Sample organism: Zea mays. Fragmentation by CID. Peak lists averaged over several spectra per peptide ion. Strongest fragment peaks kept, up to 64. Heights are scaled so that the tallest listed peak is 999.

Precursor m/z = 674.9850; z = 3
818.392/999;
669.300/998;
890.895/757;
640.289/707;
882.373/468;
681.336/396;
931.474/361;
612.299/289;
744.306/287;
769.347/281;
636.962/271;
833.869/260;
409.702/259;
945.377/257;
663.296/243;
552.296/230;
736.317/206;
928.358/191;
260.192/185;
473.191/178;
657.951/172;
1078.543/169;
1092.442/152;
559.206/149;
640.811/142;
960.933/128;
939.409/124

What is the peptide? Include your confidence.
NKNEEENSFIHEYELK, secure, 99%

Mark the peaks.
818.392 y6+
669.300 precursor-NH3+++
890.895 y14++
882.373 b14++
681.336 y5+
931.474 y7+
744.306 b6+
769.347 y12++
636.962 y15+++
833.869 y13++
409.702 y6++
945.377 b8+
552.296 y4+
736.317 b12++
928.358 b8-NH3+
260.192 y2+
473.191 b8++
1078.543 y8+
1092.442 b9+
559.206 int. HEYE